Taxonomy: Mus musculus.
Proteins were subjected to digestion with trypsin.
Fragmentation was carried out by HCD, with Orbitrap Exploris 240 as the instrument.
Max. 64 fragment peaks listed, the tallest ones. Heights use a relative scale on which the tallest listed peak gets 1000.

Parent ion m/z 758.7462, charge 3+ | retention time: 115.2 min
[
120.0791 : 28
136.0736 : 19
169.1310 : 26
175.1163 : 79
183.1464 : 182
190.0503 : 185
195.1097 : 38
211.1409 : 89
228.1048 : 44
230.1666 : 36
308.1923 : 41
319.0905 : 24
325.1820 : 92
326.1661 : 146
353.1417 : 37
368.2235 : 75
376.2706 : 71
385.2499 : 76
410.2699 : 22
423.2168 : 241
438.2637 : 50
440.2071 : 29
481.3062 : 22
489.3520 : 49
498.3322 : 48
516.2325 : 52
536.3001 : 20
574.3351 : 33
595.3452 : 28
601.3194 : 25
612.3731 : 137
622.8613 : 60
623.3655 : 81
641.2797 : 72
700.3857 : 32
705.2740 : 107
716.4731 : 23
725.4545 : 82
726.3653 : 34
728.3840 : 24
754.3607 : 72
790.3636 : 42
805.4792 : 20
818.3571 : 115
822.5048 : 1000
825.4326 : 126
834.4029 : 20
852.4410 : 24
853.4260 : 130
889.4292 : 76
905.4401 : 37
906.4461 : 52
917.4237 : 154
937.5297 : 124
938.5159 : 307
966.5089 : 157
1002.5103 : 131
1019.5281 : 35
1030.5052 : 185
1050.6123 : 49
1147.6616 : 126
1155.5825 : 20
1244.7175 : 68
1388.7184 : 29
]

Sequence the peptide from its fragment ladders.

A neutral mass of 2273.217 Da follows from the precursor at m/z 758.7462 with charge 3+.

y-ion series, C-terminus onward, starting at 19.018 (water plus a proton):
y1 175.1163: +156.0985 = R
y3 385.2499: +210.1336 = possibly L/I + P
y4 498.3322: +113.0823 = L/I
y5 612.3731: +114.0409 = N
y6 725.4545: +113.0814 = L/I
y7 822.5048: +97.0503 = P
y8 937.5297: +115.0249 = D
y9 1050.6123: +113.0826 = L/I
y10 1147.6616: +97.0493 = P
y11 1244.7175: +97.0559 = P
What remains between the final y ion and the whole peptide (MH+)? 1029.51 = unidentified residues

b series, reading in from the N-terminus, initial value a proton (1.007):
b1 190.0503: +189.0430 = M(+15.99) with the terminal +42.01
b2 319.0905: +129.0402 = E
b? 705.2740: +386.1835 = unidentified residues
b? 818.3571: +113.0831 = L/I
b? 917.4237: +99.0666 = V
b? 1030.5052: +113.0815 = L/I

Combined: (ac)-M(ox)E{386.1835}LVLPPLDPLNL{210.1336}R. These steps give only the mass of each gap. Each L may be isoleucine.

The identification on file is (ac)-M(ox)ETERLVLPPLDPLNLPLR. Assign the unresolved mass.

Gap 386.1835 -> TER (386.191)
Gap 210.1336 -> PL (210.137)
Peptide mass: 2273.245 Da (calculated).

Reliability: 99%
Ions assigned:
mz,ion
175.1163,y1+
183.1464,internal LP-CO
190.0503,b1+
195.1097,internal PP
211.1409,internal LP
308.1923,internal LPP
319.0905,b2+
325.1820,internal PLN
326.1661,internal PLD
353.1417,b5++
368.2235,y3-NH3+
385.2499,y3+
423.2168,internal PPLD
438.2637,internal PLNL
440.2071,internal DPLN
481.3062,y4-NH3+
498.3322,y4+
516.2325,internal ETER
536.3001,internal PLDPL
574.3351,y10++
595.3452,y5-NH3+
612.3731,y5+
622.8613,y11++
623.3655,y11++ iso1
641.2797,b5-CH4SO+
705.2740,b5+
725.4545,y6+
754.3607,b6-CH4SO+
790.3636,a6+
805.4792,y7-NH3+
818.3571,b6+
822.5048,y7+
853.4260,b7-CH4SO+
889.4292,a7+
917.4237,b7+
937.5297,y8+
966.5089,b8-CH4SO+
1002.5103,a8+
1030.5052,b8+
1050.6123,y9+
1147.6616,y10+
1244.7175,y11+
1388.7184,b12-CH4SO+